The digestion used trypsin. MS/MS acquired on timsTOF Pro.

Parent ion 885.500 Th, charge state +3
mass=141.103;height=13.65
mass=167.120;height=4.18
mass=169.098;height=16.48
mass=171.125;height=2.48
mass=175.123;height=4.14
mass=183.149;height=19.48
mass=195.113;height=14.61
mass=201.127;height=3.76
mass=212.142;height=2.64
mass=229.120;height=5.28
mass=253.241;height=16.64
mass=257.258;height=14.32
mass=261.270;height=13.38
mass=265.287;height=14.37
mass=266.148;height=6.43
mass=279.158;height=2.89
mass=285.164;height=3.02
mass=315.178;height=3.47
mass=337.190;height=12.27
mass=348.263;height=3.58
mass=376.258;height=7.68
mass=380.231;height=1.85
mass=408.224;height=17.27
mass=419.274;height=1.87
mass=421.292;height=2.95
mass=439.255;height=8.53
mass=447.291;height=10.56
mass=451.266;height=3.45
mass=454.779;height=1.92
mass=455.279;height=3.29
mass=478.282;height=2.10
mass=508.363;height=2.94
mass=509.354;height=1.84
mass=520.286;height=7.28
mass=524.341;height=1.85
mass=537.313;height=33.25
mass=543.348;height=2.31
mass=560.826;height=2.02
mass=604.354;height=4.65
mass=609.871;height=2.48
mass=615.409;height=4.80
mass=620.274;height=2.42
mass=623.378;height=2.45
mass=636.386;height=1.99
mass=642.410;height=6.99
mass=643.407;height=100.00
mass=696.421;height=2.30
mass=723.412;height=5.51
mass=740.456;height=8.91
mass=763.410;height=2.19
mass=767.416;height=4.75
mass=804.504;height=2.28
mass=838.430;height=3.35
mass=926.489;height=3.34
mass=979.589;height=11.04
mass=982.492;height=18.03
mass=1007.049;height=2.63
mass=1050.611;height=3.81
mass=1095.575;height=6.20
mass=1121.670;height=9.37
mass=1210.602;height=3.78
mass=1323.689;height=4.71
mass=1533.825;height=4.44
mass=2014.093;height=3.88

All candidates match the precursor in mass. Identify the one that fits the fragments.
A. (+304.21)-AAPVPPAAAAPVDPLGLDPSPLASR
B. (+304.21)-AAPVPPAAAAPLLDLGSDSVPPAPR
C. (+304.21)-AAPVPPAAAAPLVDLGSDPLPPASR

The peptide is (+304.21)-AAPVPPAAAAPLLDLGSDSVPPAPR (B).

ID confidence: 99%
Fragment annotation:
m/z 643.407: b4
m/z 537.313: y5
m/z 982.492: y10
m/z 408.224: int PPAAA
m/z 169.098: int AP
m/z 195.113: int PP
m/z 141.103: int AP-CO
m/z 979.589: b8
m/z 447.291: b2
m/z 1121.670: b10
m/z 740.456: b5
m/z 439.255: int PLLD
m/z 520.286: y5-NH3
m/z 266.148: int PPA
m/z 1095.575: y11
m/z 723.412: y7
m/z 229.120: int LD
m/z 615.409: a4
m/z 767.416: y15(2+)
m/z 1323.689: y13
m/z 1533.825: y15
m/z 1050.611: b9
m/z 1210.602: y12
m/z 838.430: y8
m/z 636.386: y6